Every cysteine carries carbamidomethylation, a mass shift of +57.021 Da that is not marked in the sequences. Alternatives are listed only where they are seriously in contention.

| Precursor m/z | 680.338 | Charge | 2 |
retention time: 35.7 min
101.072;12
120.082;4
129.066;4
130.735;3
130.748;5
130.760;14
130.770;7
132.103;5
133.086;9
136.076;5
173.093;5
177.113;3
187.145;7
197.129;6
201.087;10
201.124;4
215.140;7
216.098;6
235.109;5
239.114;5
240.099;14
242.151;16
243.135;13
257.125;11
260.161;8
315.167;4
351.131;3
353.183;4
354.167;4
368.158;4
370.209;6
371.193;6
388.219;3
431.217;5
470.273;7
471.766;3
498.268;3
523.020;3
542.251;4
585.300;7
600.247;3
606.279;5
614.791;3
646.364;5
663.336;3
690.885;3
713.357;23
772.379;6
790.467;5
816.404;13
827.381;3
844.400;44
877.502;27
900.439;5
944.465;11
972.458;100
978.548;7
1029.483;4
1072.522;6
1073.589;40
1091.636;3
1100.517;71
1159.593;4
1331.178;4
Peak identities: 101.072 (imm. Q), 132.103 (y1), 173.093 (a2), 201.087 (b2), 242.151 (y2-H2O), 243.135 (y2-NH3), 257.125 (int. QQ), 260.161 (y2), 370.209 (y3-H2O), 371.193 (y3-NH3), 388.219 (y3), 470.273 (b4), 498.268 (y4-H2O), 542.251 (b9-NH3^2+), 585.300 (b5), 606.279 (b10-NH3^2+), 614.791 (b10^2+), 713.357 (b6), 816.404 (a7), 844.400 (b7), 944.465 (a8), 972.458 (b8), 1029.483 (y8-NH3), 1072.522 (a9), 1100.517 (b9), 1159.593 (y9)
Assignment: AEIRDQMQQQL, 99%
Modified residues: none
Molecular formula: C55H94N18O20S
Measured neutral mass: 1358.661 Da
Order taken from the database: A1-E2, I3-R4

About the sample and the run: The sample material stems from Homo sapiens. Data were acquired on peptides that had not been treated with a protease. Measured on Q Exactive HF.